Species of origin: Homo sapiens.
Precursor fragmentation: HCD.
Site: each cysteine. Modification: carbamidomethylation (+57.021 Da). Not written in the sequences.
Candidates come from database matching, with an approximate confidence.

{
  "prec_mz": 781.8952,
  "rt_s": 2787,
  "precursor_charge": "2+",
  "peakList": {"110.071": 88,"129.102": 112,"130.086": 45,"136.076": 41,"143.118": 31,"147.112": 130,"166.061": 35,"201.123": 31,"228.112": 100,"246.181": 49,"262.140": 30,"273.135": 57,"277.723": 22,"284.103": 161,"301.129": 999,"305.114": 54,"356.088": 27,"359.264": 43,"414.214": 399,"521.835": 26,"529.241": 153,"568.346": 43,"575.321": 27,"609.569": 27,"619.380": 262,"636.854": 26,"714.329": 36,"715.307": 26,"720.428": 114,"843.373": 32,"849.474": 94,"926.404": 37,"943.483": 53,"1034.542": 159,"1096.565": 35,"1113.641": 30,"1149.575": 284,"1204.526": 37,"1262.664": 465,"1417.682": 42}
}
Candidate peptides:
1. YHLDGQETPYLVK (0.99)
Mods: none
Theoretical neutral mass: 1561.7777 Da
Error: -1.2 ppm
Intensity explained: 81%
Observed mass: 1561.776 Da
Order not shown by the fragments: Y1-H2, G5-Q6, P9-Y10
Peak annotations:
| m/z | ion |
|---|---|
| 110.071 | imm(H) |
| 129.102 | y(1)-H2O |
| 130.086 | y(1)-NH3 |
| 136.076 | imm(Y) |
| 147.112 | y(1) |
| 246.181 | y(2) |
| 273.135 | a(2) |
| 301.129 | b(2) |
| 359.264 | y(3) |
| 414.214 | b(3) |
| 529.241 | b(4) |
| 619.380 | y(5) |
| 714.329 | b(6) |
| 720.428 | y(6) |
| 843.373 | b(7) |
| 849.474 | y(7) |
| 926.404 | b(8)-H2O |
| 1034.542 | y(9) |
| 1149.575 | y(10) |
| 1204.526 | b(10) |
| 1262.664 | y(11) |